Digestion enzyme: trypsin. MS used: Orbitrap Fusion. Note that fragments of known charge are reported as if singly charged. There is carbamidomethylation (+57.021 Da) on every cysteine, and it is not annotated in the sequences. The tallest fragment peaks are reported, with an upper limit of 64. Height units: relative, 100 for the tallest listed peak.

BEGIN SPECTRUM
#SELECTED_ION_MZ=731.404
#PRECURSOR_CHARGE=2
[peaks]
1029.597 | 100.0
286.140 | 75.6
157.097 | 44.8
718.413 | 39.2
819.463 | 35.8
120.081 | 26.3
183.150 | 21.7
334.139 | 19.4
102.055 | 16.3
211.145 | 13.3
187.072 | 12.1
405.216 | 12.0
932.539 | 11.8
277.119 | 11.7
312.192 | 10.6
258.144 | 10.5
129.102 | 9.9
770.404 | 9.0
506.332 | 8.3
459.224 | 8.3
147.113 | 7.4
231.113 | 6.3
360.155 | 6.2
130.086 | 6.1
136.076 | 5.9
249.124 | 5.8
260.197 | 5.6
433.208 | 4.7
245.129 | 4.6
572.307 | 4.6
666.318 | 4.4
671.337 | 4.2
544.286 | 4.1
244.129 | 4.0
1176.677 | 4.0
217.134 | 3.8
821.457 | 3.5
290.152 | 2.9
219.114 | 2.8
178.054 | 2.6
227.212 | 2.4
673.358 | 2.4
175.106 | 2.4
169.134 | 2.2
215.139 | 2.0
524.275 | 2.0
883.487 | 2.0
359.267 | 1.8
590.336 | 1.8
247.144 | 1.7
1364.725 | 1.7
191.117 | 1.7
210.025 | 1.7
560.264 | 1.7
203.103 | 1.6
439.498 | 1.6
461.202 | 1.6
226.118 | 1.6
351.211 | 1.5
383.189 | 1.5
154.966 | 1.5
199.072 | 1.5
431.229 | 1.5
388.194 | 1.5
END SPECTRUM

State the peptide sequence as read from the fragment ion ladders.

In neutral form, the 2+ precursor at m/z 731.404 has a mass of 1460.793 Da.

Beginning at water plus a proton (19.018), read the y ions from the C-terminus:
y1 147.113: +128.095 = K
y2 260.197: +113.084 = L/I
y3 359.267: +99.070 = V
y4 506.332: +147.065 = F
y6 718.413: +212.081 = possibly D + P (order not shown)
y7 819.463: +101.050 = T
y8 932.539: +113.076 = L/I
y9 1029.597: +97.058 = P
y10 1176.677: +147.080 = F
From the last y ion up to MH+: 285.12 = possibly E + R (order not shown)

Start at 1.007 (a proton) and follow the b series from the N-terminus:
b(n) 157.097: +156.090 = possibly R, or G + V (order not shown)
b(n) 286.140: +129.043 = E
b(n) 433.208: +147.068 = F

Together the steps give [gap 156.090]EFPLT[gap 212.081]FVLK, with each open stretch written as its mass. L stands for leucine or isoleucine, which have the same mass.

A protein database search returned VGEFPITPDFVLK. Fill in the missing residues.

- VG: calculated 156.090, observed 156.090
- PD: calculated 212.080, observed 212.081
Total: 1460.792 Da calculated, 1460.793 Da from the precursor.

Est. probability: 99%
Marked peaks: imm E (102.055), imm F (120.081), a2 (129.102), y1-NH3 (130.086), y1 (147.113), b2 (157.097), internal PI-CO (183.150), internal GE (187.072), internal PI (211.145), internal IT (215.139), internal FP-CO (217.134), internal FP (245.129), internal FV (247.144), internal EF-CO (249.124), a3 (258.144), y2 (260.197), internal EF (277.119), b3 (286.140), internal PIT (312.192), internal GEF (334.139), y3 (359.267), internal PDF (360.155), a4 (405.216), b4 (433.208), internal PDFV (459.224), internal TPDF (461.202), y4 (506.332), internal PITPD (524.275), internal PDFVL (572.307), internal PITPDF (671.337), y12-NH3++ (673.358), y6 (718.413), y7 (819.463), y8 (932.539), y9 (1029.597), y10 (1176.677)